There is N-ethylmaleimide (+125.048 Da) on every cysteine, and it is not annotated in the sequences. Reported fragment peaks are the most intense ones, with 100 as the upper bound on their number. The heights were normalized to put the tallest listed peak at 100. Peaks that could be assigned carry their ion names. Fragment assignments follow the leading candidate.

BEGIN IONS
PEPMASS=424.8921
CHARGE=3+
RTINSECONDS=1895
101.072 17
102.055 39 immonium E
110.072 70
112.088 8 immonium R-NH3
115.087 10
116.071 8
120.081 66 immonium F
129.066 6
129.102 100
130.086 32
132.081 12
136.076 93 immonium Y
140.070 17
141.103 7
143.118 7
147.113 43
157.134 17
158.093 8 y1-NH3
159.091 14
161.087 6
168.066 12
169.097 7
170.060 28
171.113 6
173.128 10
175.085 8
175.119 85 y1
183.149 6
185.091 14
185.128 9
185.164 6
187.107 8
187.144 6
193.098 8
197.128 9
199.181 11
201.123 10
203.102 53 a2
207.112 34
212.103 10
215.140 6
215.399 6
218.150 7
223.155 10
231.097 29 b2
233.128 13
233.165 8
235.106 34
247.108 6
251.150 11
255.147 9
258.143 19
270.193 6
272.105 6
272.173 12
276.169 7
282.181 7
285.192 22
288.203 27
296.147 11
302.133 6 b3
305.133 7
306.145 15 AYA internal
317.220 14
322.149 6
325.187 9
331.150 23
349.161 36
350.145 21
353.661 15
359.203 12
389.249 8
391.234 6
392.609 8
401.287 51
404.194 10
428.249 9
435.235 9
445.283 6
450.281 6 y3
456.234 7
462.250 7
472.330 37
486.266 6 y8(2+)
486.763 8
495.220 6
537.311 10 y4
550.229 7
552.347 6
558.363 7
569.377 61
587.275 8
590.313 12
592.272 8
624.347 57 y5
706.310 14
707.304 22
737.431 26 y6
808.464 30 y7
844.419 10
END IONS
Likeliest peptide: TEAYAISSFKR
Confidence: 99%
Other contenders: none in contention
PTMs: none | Molecular formula: C57H89N15O18 | Precursor mass error: +2.7 ppm | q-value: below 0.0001 | Protein match: Titin (Ttn, A0A8I5ZUN3) | Order not fixed by the main ion series: T1-E2, F9-K10

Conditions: Sample source (organism): Rattus norvegicus. The sample: material: cardiac mitochondria; treatment: ex vivo ischemia-reperfusion; medium: hyperglycemic Krebs-Henseleit buffer. Digestion: trypsin. Source instrument: Q Exactive HF.